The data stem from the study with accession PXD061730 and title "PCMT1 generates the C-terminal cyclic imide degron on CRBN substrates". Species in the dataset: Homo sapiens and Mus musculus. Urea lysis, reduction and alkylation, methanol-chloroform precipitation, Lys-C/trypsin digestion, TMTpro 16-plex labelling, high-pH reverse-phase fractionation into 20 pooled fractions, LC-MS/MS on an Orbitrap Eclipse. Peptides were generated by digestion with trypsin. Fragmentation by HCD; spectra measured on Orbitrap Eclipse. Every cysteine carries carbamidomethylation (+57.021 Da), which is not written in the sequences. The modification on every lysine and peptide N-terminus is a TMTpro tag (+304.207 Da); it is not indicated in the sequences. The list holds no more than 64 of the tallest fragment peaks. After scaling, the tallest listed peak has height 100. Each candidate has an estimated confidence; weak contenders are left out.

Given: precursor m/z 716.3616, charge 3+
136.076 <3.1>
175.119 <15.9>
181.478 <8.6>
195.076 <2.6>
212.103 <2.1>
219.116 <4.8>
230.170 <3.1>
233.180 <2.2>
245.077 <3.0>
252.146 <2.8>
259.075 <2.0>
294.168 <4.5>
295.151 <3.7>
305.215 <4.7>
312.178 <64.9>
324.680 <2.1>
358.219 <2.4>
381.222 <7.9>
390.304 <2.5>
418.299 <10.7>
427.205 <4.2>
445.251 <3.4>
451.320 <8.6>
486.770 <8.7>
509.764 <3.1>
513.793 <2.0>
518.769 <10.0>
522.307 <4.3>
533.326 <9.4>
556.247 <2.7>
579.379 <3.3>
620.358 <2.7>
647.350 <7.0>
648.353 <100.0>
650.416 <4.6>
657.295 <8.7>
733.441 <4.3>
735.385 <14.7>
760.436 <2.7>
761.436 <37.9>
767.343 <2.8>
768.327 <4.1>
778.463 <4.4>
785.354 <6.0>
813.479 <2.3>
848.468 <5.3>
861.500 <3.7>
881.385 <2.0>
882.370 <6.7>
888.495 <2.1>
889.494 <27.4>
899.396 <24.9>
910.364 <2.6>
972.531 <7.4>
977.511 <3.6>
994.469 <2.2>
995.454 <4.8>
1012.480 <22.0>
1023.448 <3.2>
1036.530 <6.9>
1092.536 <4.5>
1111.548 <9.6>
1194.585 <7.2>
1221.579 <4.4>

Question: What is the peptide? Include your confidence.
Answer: IDDLQM[+15.9949]VLNQTEDHR
Reliability: 99%

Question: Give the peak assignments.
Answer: y1 175.119; y2 312.178; y3 427.205; y4 556.247; y5 657.295; y6 785.354; y7 899.396; y8 1012.480; y9 1111.548; b1 418.299; b2 533.326; b3 648.353; b4 761.436; b5 889.494; b6 1036.530; y2-H2O 294.168; y2-NH3 295.151; y6-H2O 767.343; y6-NH3 768.327; y7-H2O 881.385; y7-NH3 882.370; y8-H2O 994.469; y8-NH3 995.454; y10-CH4SO 1194.585; b6-CH4SO 972.531; a1 390.304; a3 620.358; a4 733.441; a5 861.500; ED internal 245.077; tag ion 305.215

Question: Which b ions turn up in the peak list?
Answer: b1, b2, b3, b4, b5 and b6.

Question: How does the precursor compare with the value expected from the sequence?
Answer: The m/z should be 716.3623 in theory, so the error is -0.9 ppm.